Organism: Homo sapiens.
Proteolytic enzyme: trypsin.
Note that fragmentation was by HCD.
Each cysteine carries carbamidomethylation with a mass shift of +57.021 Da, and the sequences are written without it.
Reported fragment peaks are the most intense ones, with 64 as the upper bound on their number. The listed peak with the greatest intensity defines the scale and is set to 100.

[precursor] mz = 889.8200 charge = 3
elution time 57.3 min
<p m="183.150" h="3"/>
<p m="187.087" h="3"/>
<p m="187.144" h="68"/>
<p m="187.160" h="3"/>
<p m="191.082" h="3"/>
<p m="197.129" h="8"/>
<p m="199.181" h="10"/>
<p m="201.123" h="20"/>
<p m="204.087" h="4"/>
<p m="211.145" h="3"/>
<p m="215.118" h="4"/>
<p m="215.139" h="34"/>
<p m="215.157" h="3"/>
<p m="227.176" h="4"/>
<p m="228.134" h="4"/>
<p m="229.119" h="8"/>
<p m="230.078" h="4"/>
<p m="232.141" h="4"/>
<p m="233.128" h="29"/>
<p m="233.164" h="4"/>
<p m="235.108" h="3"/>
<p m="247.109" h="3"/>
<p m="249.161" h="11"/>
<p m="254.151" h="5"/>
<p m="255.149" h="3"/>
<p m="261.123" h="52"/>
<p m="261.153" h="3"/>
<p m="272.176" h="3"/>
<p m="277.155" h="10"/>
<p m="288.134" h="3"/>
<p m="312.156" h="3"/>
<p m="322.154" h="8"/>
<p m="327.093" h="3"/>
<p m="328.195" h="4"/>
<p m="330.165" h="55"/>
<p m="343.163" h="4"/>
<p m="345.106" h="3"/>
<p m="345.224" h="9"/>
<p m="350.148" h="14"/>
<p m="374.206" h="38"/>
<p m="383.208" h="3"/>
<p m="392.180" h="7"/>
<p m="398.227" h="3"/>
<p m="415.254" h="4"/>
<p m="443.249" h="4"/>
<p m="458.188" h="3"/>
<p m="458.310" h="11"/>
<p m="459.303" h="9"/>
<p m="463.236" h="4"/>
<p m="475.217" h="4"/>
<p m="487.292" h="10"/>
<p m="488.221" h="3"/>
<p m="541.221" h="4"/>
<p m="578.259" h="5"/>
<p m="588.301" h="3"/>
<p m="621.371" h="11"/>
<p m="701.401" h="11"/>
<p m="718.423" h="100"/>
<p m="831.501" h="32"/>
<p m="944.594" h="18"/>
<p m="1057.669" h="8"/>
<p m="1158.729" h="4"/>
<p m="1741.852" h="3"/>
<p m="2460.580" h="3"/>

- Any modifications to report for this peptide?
  None to report.

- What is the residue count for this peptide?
  23 residues in total.

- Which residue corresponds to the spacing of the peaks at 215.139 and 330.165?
  Here the gap is 115.026, a match for aspartate (D) with its residue mass of 115.027.

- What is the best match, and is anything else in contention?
  TIDIYWLFDDGGLTLLIPYLLGR
Confidence: almost certain

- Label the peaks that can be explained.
  y6 718.42 | a2 187.14 | b3 330.17 | int. PY 261.12 | int. IPY 374.21 | b2 215.14 | y7 831.50 | int. PY-CO 233.13 | int. ID-CO 201.12 | y8 944.59 | int. YW 350.15 | y4 458.31 | int. IY-CO 249.16 | y6-NH3 701.40 | y5 621.37 | int. IY 277.16 | int. LL-CO 199.18 | int. LIPY 487.29 | y3 345.22 | y9 1057.67 | b2-H2O 197.13 | int. ID 229.12 | int. YW-CO 322.15 | int. DIY 392.18 | int. DIYW 578.26 | int. DGGL 343.16 | int. LL 227.18 | y10 1158.73 | y3-NH3 328.20 | int. GGL 228.13 | int. IYW 463.24 | b4 443.25 | int. DGG 230.08 | a4 415.25 | y2 232.14 | b5-H2O 588.30 | int. DDGG 345.11 | int. IP-CO 183.15 | b3-H2O 312.16 | int. IP 211.15

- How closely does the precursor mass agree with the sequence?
  The calculated m/z comes out at 889.8193, for an error of +0.8 ppm.